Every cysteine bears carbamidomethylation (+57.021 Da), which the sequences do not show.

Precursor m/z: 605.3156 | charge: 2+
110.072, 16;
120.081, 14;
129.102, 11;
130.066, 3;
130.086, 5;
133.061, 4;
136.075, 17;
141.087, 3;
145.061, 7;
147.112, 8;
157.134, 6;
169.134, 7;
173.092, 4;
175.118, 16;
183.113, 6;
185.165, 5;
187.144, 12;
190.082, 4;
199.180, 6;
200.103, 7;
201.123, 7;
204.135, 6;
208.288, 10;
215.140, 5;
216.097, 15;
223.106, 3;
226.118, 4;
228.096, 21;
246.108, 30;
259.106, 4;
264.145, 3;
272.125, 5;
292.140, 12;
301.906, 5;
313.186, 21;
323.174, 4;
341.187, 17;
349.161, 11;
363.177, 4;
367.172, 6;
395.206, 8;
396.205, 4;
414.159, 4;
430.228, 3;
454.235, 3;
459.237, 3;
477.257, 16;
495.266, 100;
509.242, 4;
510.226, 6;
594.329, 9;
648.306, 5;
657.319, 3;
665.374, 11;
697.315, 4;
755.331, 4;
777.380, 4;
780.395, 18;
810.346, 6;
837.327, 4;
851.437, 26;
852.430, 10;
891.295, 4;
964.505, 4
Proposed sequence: SGTIADAVPGHGK 99%
Chemical formula: C51H84N16O18
Theoretical neutral mass: 1208.6149 Da
Precursor mass error: +1.4 ppm
Bonds covered: 10 of 12
From protein: L-type lectin-like domain-containing protein (BJF96_g3183, A0A2J8FIW8)
Neutral mass: 1208.617 Da
Cleavage: one end was not made by the enzyme
Labelled peaks: 110.072 immonium H, 129.102 y1-18, 130.086 y1-17, 145.061 b2, 147.112 y1, 187.144 internal-TI-28, 204.135 y2, 215.140 internal-TI, 228.096 b3-18, 246.108 b3, 292.140 internal-PGH, 341.187 y3, 349.161 internal-PGHG, 430.228 b5, 495.266 y5, 594.329 y6, 665.374 y7, 780.395 y8, 851.437 y9, 964.505 y10

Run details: Proteolytic enzyme: trypsin. Acquisition details: instrument Q Exactive, fragmentation HCD.